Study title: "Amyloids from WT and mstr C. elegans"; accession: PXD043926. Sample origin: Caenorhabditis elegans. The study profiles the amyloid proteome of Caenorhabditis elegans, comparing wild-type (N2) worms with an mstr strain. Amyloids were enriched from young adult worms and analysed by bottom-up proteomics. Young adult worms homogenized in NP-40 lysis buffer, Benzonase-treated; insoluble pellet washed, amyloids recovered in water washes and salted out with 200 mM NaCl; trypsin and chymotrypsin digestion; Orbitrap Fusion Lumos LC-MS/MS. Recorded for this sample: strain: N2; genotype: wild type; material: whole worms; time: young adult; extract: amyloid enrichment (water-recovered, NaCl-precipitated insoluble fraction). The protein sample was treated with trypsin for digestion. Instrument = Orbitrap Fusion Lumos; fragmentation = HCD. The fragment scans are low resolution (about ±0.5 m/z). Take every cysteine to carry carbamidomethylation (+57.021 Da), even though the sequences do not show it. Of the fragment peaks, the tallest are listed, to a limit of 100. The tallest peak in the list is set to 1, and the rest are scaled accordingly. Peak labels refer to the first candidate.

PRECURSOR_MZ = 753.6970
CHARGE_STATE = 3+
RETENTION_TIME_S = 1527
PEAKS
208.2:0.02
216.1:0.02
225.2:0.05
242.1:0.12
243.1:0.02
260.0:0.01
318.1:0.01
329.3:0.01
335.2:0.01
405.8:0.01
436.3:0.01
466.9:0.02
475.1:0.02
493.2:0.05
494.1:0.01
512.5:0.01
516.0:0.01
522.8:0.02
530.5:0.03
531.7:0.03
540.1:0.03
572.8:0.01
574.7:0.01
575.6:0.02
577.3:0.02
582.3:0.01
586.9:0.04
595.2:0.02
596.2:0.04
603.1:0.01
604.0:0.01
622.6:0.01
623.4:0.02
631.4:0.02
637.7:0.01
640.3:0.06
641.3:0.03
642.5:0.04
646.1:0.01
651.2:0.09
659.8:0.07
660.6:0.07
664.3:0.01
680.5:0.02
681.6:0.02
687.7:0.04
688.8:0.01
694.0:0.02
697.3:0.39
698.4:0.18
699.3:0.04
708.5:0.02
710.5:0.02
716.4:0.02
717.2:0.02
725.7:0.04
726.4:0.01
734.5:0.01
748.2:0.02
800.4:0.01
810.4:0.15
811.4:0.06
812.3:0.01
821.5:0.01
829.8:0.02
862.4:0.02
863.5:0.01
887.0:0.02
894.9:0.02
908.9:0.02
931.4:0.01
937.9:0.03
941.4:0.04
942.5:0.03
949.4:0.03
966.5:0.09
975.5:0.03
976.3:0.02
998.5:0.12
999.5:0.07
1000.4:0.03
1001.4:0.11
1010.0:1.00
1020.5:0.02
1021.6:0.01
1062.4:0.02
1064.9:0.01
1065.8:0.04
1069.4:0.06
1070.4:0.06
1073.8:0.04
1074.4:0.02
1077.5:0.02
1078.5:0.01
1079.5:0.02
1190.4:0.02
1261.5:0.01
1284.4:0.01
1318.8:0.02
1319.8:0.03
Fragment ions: 493.2 y4; 640.3 y5; 697.3 y6; 810.4 y7; 941.4 y8; 998.5 y9; 1069.4 y10; 1010.0 y19++; 1073.8 y20++; 242.1 b2; 975.5 b9; 531.7 b10++; 659.8 b13++; 225.2 b2-NH3; 522.8 b10-H2O++; 586.9 b11-H2O++; 651.2 b13-H2O++ or b13-NH3++; 494.1 y4 isotope; 641.3 y5 isotope; 698.4 y6 isotope; 811.4 y7 isotope; 999.5 y9 isotope
Proposed peptide: LQSGTNRFASQAGMIGFGTCR
Confidence in the match: very high
Other candidates: none in contention
Elemental formula: C94H151N31O30S2
Mass error: +0.3 ppm
Bonds covered: 11 of 20
Protein match: Protein unc-87 (unc-87, P37806)
Organism: Caenorhabditis elegans
Residues whose order the peaks leave open: S3-A9, G18-R21